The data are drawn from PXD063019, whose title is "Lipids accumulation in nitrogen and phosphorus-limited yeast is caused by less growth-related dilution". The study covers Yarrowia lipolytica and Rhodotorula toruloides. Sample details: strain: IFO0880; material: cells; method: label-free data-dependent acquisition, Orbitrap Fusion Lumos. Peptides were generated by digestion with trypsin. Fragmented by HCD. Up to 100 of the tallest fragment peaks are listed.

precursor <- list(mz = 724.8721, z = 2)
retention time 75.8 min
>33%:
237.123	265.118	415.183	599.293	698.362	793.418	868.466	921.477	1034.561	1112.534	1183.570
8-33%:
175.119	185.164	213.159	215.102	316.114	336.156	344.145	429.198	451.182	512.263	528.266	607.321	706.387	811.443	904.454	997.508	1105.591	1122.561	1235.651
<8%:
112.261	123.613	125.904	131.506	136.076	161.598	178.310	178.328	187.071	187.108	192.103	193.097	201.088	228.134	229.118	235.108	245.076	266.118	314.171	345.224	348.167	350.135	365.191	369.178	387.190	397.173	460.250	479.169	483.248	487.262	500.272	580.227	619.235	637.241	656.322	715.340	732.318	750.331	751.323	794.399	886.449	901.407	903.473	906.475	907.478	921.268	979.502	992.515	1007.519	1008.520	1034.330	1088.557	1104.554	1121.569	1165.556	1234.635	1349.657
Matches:
  VDEAIQSVFDAVR - 0.99
Modifications: none
Chemical formula: C63H101N17O22
Precursor mass error: -0.7 ppm
Bond coverage: 11 of 12
Peak annotations:
- 921.48: y8+
- 793.42: y7+
- 1034.56: y9+
- 415.18: b4+
- 607.32: y5+
- 316.11: internal DEA
- 1105.59: y10+
- 215.10: b2+
- 344.15: b3+
- 706.39: y6+
- 175.12: y1+
- 429.20: internal DEAI
- 528.27: b5+
- 904.45: y8-NH3+
- 1234.64: y11+
- 903.47: y8-H2O+
- 460.25: y4+
- 500.27: a5+
- 397.17: b4-H2O+
- 345.22: y3+
- 1349.66: y12+
- 187.11: a2+
- 656.32: b6+
- 314.17: internal EAI